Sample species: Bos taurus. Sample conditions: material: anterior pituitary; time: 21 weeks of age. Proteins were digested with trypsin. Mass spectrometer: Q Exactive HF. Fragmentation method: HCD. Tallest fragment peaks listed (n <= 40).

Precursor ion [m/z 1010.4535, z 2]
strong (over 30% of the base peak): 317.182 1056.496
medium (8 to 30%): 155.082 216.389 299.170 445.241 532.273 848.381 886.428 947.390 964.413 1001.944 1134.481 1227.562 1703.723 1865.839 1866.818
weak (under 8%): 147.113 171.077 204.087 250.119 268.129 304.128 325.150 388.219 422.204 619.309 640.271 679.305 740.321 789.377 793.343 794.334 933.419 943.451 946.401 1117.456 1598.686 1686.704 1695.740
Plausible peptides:
1. GPP(ox)GPP(ox)GSNGNP(ox)GPP(ox)GSSGAP(ox)GK [medium, 75%]
Identified fragments: [(147.113, "y1"), (317.182, "y3"), (388.219, "y4"), (445.241, "y5"), (532.273, "y6"), (619.309, "y7"), (789.377, "y9"), (886.428, "y10"), (943.451, "y11"), (1056.496, "y12"), (1227.562, "y14"), (848.381, "y19²⁺"), (1865.839, "y21"), (933.419, "y21²⁺"), (155.082, "b2"), (268.129, "b3"), (325.150, "b4"), (422.204, "b5"), (679.305, "b8"), (793.343, "b9"), (964.413, "b11"), (1134.481, "b13"), (1703.723, "b20"), (299.170, "y3-H2O"), (250.119, "b3-H2O"), (946.401, "b11-H2O"), (947.390, "b11-NH3"), (1117.456, "b13-NH3"), (1686.704, "b20-NH3"), (1001.944, "precursor-NH3²⁺"), (171.077, "internal-P(ox)G")]